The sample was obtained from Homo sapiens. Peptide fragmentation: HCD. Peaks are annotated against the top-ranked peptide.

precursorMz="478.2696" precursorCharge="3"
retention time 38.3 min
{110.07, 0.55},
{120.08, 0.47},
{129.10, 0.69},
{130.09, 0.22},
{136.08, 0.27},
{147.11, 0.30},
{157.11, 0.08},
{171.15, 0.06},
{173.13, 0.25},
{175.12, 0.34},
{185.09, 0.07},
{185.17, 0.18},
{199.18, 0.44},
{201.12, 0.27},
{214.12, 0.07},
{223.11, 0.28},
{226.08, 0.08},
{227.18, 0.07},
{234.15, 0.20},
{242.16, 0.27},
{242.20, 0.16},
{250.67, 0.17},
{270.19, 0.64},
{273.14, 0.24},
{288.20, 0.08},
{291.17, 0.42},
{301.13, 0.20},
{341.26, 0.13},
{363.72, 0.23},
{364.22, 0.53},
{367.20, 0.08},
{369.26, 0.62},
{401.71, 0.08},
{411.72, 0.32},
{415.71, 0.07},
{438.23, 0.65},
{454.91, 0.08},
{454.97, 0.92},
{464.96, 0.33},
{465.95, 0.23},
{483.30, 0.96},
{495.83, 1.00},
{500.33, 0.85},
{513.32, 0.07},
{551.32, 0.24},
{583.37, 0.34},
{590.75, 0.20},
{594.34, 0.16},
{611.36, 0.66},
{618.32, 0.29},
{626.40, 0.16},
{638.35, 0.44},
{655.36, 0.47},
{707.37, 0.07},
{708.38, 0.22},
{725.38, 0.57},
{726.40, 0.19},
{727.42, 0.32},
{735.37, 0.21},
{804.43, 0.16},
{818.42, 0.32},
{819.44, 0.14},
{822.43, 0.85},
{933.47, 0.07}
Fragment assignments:
147.11  y1 +K
234.15  y2 +S
291.17  y3 +G
438.23  y4 +F
551.32  y5 +L
638.35  y6 +S
725.38  y7 +S
822.43  y8 +P
411.72  y8^2
270.19  b2 +RI
369.26  b3 +V
483.30  b4 +N
242.16  b4^2
611.36  b5 +Q
129.10  y1-H2O
130.09  y1-NH3
707.37  y7-H2O
804.43  y8-H2O
933.47  y9-NH3
594.34  b5-NH3
242.20  a2
341.26  a3
583.37  a5
173.13  SL-CO internal
185.09  PS internal
201.12  SL internal
214.12  VN internal
120.08  immonium F
ID: RIVNQPSSLFGSK - very strong
Mods: none; Molecular formula: C63H105N19O19; Calculated monoisotopic mass: 1431.7834 Da; Explained intensity: 51%; Bonds covered: 11 of 12; Source protein: E3 ubiquitin-protein ligase HUWE1 (HUWE1, Q7Z6Z7); Protein's organism: Homo sapiens; Measured neutral mass: 1431.787 Da